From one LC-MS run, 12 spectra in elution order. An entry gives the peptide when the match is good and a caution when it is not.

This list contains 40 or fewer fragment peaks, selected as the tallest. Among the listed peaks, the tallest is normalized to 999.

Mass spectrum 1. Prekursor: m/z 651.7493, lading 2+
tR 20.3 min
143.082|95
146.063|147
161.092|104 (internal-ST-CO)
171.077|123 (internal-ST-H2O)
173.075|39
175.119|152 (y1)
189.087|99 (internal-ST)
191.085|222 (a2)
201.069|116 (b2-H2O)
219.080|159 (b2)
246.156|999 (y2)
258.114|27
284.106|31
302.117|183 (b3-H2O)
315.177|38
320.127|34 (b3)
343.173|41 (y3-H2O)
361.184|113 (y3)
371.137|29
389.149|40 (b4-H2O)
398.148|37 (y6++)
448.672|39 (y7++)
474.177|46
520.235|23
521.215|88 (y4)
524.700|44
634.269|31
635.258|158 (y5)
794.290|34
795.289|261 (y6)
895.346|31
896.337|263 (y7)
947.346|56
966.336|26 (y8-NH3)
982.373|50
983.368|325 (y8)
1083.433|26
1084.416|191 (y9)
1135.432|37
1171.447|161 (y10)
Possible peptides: {"MSTSTC[Carbamidomethyl]NC[Carbamidomethyl]N[Deamidated]AR": 0.99}

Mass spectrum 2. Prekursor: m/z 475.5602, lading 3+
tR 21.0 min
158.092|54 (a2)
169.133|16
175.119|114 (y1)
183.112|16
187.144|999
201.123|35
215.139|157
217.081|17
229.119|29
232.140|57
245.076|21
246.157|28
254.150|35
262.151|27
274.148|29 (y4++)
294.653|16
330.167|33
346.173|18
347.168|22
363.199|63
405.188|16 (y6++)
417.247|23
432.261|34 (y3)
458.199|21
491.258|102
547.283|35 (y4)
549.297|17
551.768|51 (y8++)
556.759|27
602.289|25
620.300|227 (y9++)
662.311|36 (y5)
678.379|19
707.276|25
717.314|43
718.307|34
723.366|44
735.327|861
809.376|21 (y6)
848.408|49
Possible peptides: {"NAHVH[Carbamidomethyl]FDDKER": 0.70, "something else": 0.30}

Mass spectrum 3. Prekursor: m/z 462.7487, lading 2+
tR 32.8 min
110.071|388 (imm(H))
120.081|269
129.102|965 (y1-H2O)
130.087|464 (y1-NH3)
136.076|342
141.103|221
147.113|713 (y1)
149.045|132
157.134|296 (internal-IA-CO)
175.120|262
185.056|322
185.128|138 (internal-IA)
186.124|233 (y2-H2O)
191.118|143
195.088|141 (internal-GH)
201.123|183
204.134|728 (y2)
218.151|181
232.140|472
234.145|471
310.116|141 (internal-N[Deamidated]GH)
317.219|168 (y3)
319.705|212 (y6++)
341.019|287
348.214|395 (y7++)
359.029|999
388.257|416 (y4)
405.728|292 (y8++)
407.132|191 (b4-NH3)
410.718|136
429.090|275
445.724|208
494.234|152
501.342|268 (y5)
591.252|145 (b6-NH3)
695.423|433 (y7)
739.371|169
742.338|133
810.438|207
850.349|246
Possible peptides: {"NN[Deamidated]GHIALGK": 0.99}

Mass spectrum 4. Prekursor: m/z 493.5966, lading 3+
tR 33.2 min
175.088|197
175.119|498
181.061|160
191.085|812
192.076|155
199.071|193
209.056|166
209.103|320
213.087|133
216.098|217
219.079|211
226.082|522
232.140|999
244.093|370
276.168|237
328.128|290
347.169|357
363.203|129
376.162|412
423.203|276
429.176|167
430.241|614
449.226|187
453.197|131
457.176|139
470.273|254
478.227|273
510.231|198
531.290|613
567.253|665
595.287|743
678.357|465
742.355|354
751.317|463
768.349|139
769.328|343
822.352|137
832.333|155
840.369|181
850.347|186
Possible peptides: no confident match

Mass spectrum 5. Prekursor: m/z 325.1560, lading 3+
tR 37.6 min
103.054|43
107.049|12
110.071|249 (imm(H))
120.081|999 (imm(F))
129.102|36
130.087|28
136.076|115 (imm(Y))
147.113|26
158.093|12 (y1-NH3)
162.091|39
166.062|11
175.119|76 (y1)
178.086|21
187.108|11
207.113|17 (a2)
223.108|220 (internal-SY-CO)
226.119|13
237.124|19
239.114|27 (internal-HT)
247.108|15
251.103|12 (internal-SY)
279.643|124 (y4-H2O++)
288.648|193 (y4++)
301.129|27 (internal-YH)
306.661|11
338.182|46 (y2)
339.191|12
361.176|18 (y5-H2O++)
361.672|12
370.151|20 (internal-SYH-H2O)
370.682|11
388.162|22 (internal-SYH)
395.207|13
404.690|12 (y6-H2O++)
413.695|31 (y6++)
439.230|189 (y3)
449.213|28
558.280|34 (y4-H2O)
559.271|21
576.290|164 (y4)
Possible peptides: {"FSYHTYR": 0.99}

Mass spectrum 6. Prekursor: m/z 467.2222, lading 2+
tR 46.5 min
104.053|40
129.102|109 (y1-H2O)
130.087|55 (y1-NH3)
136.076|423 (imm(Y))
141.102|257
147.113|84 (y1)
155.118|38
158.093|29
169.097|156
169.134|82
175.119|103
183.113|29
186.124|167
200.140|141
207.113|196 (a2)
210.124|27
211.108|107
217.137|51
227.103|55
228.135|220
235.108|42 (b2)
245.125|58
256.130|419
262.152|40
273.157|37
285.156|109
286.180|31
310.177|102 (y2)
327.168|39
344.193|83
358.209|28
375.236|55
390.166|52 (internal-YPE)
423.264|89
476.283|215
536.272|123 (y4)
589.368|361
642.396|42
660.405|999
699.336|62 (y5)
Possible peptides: {"AYYPEYK": 0.65, "something else": 0.35}

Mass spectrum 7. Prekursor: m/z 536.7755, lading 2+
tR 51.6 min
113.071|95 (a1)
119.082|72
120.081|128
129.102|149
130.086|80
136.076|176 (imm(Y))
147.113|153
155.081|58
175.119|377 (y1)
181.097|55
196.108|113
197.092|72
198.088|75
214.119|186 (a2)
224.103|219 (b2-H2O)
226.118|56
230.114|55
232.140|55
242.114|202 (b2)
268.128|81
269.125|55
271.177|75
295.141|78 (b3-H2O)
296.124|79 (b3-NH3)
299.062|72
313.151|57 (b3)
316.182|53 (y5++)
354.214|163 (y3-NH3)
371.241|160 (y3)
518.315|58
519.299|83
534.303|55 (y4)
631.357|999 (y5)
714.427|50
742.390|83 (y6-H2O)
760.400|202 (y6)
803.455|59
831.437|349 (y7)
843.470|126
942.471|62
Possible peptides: {"[Delta:H(2)C(2)]-NTAEPYPVR": 0.90}

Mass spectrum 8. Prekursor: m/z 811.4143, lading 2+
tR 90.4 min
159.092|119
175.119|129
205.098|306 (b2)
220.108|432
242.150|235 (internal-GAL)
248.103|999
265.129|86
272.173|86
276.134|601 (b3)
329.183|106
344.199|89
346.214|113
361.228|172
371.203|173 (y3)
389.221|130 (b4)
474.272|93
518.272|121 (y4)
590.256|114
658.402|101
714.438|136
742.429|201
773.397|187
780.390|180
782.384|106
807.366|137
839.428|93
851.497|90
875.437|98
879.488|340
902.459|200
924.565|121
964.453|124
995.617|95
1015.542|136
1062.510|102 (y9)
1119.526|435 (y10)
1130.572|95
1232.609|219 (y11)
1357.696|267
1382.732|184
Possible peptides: {"FGALLGGEMVQFHSK as its M+1 isotope": 0.99}

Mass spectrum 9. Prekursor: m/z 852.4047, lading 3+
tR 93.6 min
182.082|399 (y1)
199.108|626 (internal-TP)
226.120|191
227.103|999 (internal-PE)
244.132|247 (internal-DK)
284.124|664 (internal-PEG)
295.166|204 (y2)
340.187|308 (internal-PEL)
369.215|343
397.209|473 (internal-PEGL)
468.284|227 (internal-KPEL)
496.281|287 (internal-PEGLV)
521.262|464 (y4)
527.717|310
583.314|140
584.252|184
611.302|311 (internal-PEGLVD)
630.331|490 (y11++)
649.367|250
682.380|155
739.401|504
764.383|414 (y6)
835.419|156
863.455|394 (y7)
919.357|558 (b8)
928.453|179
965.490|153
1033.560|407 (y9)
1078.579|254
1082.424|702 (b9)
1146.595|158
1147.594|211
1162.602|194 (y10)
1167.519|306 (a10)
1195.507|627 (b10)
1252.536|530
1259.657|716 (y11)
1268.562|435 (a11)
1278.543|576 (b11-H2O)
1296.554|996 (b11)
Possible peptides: {"MSGEQRDDYLTPEGLVDKPELY": 0.99}

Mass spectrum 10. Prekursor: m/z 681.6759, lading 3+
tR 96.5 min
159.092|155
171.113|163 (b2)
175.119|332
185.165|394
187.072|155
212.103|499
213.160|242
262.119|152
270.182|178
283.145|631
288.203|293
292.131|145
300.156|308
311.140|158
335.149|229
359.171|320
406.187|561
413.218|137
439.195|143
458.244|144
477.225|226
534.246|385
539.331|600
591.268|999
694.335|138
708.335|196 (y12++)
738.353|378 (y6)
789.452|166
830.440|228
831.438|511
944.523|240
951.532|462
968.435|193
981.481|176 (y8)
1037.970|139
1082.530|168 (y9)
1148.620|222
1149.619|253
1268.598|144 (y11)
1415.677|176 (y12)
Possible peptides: {"VAPNFVFGETN[Deamidated]KSEDFLK": 0.85, "something else": 0.15}

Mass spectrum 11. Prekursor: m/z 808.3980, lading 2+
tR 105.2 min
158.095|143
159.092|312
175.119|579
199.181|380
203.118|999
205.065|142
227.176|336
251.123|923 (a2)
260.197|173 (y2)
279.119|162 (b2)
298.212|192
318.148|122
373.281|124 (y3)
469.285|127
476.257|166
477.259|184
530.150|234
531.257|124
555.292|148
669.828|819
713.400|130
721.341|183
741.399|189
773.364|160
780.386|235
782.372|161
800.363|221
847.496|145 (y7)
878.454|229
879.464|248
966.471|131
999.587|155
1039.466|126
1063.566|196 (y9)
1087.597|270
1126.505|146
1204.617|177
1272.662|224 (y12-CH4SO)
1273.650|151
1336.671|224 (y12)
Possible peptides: {"FMSDASEVM[Oxidation]DLLLK as its M+1 isotope": 0.65, "something else": 0.35}

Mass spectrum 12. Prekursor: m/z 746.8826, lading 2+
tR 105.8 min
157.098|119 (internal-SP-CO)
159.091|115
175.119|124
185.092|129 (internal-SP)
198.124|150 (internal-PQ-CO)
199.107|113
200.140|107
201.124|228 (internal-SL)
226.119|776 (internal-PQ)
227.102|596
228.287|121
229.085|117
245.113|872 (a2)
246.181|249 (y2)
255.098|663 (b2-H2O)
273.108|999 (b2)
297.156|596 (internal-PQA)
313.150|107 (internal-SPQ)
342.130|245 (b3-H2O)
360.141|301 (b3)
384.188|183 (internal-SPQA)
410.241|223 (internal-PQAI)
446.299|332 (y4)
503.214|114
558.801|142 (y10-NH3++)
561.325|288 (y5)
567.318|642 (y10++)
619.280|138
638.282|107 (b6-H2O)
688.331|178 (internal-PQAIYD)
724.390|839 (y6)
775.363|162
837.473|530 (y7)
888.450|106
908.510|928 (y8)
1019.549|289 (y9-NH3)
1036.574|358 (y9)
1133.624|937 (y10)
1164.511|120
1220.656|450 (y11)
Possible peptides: {"[Acetyl]-TESPQAIYDSLVK": 0.75, "something else": 0.25}

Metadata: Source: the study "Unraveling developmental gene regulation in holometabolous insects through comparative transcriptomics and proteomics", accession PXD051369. The sample comes from Bombyx mori. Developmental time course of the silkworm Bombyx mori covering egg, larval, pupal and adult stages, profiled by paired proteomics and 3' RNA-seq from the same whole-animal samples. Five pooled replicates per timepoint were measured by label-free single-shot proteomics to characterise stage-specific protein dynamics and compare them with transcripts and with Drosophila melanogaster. Sample conditions: material: whole animal; time: egg, freshly laid (white); stage: egg. The enzyme used for digestion was trypsin. Fragmentation was carried out by HCD, with Orbitrap Exploris 480 as the instrument.